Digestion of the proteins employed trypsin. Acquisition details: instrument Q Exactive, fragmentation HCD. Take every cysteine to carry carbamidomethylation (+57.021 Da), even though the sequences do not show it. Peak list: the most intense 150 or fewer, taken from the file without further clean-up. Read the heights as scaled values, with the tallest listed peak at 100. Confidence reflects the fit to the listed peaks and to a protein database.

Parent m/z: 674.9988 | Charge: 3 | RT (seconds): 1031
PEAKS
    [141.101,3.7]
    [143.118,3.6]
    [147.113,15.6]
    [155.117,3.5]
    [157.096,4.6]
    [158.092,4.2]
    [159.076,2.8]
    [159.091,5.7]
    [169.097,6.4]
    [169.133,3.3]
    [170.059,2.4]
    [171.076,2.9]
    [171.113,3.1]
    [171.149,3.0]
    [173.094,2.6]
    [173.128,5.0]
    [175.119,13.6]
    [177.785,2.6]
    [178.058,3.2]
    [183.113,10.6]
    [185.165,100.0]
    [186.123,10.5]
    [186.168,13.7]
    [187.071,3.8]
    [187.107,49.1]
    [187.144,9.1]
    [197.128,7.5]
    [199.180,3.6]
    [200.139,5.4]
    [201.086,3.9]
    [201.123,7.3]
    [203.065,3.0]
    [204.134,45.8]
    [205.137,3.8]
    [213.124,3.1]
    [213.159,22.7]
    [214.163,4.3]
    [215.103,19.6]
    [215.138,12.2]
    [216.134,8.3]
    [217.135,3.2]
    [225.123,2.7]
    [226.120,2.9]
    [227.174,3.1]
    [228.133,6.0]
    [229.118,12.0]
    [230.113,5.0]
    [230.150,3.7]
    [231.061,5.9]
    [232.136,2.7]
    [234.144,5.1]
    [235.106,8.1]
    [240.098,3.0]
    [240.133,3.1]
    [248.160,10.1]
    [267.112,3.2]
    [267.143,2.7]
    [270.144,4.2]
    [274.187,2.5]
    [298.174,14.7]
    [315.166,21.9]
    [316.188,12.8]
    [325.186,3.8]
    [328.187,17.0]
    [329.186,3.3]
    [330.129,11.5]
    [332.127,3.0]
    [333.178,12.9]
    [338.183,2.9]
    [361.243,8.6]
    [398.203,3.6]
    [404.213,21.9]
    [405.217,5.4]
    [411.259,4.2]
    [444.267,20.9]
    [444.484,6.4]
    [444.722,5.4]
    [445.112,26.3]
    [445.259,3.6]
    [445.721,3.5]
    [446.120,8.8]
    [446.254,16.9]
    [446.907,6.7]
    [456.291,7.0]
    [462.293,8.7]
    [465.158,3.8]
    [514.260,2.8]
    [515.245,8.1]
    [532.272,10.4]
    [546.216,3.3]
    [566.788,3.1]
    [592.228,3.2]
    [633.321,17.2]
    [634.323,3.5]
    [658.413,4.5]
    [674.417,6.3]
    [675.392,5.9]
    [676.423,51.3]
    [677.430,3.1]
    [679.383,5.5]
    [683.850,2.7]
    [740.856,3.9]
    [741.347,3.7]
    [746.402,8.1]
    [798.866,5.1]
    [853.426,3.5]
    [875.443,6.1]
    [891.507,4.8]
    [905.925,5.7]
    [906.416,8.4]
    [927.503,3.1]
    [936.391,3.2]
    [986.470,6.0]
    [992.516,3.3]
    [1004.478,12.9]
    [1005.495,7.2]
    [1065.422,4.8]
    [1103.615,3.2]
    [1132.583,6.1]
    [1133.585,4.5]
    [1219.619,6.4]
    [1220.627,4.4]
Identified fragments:
147.113,y1
204.134,y2
333.178,y3
404.213,y4
532.272,y5
633.321,y6
746.402,y7
875.443,y8
1004.478,y9
1132.583,y10
566.788,y10^2
1219.619,y11
683.850,y12^2
741.347,y13^2
798.866,y14^2
905.925,y16^2
213.159,b2
328.187,b3
186.123,y2-18
187.107,y2-17
315.166,y3-18
514.260,y5-18
515.245,y5-17
986.470,y9-18
185.165,a2
159.076,internal EG-28
187.071,internal EG
187.144,internal LT-28
197.128,internal LT-18
201.086,internal AE
201.123,internal ID-28
203.065,internal DD-28
215.103,internal DV
215.138,internal LT
216.134,internal SK
229.118,internal ID
230.113,internal TQ
231.061,internal DD
235.106,internal FS
330.129,internal DVD
465.158,internal DDFS
186.168,a2+i
205.137,y2+i
214.163,b2+i
405.217,y4+i
634.323,y6+i
1133.585,y10+i
1220.627,y11+i
Top candidate: VIDVDDFSKEELTQAEGK
Posterior probability: 99%
Modified residues: none
Calculated mass: 2021.9793 Da
Explained intensity: 56%
Bond coverage: 16 of 17
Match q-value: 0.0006
Measured neutral mass: 2021.975 Da
Residues the ladder does not order: V1-I2